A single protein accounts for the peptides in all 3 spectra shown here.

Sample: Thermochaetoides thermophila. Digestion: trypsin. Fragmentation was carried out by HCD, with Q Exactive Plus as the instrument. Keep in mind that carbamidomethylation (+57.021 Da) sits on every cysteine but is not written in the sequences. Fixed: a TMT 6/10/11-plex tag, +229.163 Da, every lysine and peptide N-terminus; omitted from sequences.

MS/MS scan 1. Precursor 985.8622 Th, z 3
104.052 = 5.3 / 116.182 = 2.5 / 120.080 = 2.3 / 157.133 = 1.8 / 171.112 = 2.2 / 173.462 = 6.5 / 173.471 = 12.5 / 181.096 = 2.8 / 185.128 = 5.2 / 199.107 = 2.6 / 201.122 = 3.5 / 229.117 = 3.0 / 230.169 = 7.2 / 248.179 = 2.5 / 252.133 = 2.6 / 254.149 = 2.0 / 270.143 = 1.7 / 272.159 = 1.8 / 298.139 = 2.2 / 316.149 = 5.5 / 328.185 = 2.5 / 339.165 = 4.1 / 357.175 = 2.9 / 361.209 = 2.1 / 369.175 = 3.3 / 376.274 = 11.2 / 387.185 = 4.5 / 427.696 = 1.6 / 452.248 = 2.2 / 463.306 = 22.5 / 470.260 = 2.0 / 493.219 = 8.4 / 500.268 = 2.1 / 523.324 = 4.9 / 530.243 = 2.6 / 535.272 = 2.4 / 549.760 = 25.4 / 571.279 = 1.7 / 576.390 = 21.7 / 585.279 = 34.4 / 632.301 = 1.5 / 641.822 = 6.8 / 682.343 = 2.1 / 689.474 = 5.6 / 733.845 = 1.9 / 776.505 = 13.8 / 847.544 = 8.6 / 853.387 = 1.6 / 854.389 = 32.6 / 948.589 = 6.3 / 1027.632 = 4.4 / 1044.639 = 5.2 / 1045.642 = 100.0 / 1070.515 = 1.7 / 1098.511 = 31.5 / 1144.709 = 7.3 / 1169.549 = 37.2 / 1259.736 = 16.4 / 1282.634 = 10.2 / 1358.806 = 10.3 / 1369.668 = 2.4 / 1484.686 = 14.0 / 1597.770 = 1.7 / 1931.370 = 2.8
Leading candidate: MSSFGDMIALSDIVDVPTASIISK
Confidence: 99%
Other possibilities: none
Marked peaks: {"y1": 376.274, "y2": 463.306, "y3": 576.390, "y4": 689.474, "y5": 776.505, "y6": 847.544, "y7": 948.589, "y8": 1045.642, "y8 2+": 523.324, "y9": 1144.709, "y10": 1259.736, "y11": 1358.806, "b1": 361.209, "b3": 535.272, "b4": 682.343, "b6": 854.389, "b8": 1098.511, "b9": 1169.549, "b10": 1282.634, "b11": 1369.668, "b12": 1484.686, "b13": 1597.770, "y8-H2O": 1027.632, "a8": 1070.515, "internal IA-CO": 157.133, "internal PT-CO": 171.112, "internal PT-H2O": 181.096, "internal IA": 185.128, "internal PT": 199.107, "internal LS": 201.122, "internal DI": 229.117, "internal PTA-H2O": 252.133, "internal ALS-H2O": 254.149, "internal PTA": 270.143, "internal ALS": 272.159, "internal LSD-H2O": 298.139, "internal LSD": 316.149, "internal DIV": 328.185, "internal PTAS": 357.175, "internal ALSD": 387.185, "internal PTASI": 470.260, "imm. M": 104.052, "imm. F": 120.080, "whole tag": 230.169}

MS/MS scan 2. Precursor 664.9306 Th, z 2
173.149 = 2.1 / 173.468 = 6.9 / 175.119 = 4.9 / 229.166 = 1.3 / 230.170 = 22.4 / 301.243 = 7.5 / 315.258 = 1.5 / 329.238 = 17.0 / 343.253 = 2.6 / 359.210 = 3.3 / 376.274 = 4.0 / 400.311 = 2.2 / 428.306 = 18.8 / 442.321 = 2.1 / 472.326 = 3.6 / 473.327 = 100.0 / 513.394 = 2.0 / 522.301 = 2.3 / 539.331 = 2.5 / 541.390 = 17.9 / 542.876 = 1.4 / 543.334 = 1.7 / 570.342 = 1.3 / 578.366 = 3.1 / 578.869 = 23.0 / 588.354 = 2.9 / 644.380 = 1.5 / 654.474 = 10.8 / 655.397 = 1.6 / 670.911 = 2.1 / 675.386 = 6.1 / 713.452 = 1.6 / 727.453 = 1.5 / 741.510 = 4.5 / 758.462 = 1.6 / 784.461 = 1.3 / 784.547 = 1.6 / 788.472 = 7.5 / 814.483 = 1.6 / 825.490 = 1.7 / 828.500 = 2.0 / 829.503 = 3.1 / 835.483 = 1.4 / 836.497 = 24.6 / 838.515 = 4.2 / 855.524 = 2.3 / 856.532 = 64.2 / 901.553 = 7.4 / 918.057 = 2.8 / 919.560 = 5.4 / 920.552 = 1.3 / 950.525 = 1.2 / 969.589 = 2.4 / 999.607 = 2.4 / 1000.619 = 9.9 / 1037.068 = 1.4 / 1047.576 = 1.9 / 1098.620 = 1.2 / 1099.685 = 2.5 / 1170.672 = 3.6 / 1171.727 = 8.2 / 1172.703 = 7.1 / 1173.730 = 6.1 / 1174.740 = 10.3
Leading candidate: VVILSDPK
Confidence: 99%
Other possibilities: none
Marked peaks: {"y1": 376.274, "y2": 473.327, "y3": 588.354, "y4": 675.386, "y5": 788.472, "y6": 901.553, "y7": 1000.619, "b1": 329.238, "b2": 428.306, "b3": 541.390, "b4": 654.474, "b5": 741.510, "b6": 856.532, "y3-H2O": 570.342, "b6-H2O": 838.515, "a1": 301.243, "a2": 400.311, "a3": 513.394, "whole tag": 230.170}
Looks chimeric with: ELATIAPLGGR (2+), giving y1 175.119, b3 543.334, b4 644.380, y8 784.461, b6 828.500

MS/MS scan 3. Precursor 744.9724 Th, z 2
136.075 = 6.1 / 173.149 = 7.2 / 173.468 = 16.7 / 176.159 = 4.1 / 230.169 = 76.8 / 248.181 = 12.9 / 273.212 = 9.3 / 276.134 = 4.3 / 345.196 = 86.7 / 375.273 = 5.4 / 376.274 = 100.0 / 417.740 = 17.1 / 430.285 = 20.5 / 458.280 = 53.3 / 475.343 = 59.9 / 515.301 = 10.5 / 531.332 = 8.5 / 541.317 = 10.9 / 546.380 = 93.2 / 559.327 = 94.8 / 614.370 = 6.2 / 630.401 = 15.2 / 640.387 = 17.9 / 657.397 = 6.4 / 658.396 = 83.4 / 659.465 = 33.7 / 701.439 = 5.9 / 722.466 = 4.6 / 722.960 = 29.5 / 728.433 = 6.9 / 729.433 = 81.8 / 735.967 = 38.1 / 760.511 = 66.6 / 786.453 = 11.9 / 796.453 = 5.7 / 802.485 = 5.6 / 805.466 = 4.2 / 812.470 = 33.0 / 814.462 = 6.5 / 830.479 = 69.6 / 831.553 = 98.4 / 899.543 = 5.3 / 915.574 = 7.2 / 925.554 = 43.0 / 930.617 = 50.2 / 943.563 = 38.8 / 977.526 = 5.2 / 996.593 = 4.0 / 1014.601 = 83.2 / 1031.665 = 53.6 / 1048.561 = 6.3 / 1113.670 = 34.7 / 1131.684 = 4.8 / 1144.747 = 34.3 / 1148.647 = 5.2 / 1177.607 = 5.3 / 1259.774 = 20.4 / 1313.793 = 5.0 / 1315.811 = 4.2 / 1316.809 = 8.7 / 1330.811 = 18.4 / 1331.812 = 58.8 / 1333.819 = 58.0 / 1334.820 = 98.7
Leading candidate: DLTVATIAVK
Confidence: 99%
Other possibilities: none
Marked peaks: {"y1": 376.274, "y2": 475.343, "y3": 546.380, "y4": 659.465, "y5": 760.511, "y6": 831.553, "y7": 930.617, "y8": 1031.665, "y9": 1144.747, "b1": 345.196, "b2": 458.280, "b3": 559.327, "b4": 658.396, "b5": 729.433, "b6": 830.479, "b7": 943.563, "b8": 1014.601, "b9": 1113.670, "b3-H2O": 541.317, "b4-H2O": 640.387, "b6-H2O": 812.470, "b7-H2O": 925.554, "b8-H2O": 996.593, "a2": 430.285, "a3": 531.332, "a4": 630.401, "a5": 701.439, "a6": 802.485, "a7": 915.574, "parent-H2O 2+": 735.967, "whole tag": 230.169}

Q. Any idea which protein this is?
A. Putative bifunctional purine biosynthesis protein (CTHT_0057880, G0SCN7, Chaetomium thermophilum).

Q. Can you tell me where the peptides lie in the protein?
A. VVILSDPK (142-149), MSSFGDMIALSDIVDVPTASIISK (311-334), DLTVATIAVK (417-426).

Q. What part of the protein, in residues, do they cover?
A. 7% of the sequence (42 out of 593 residues).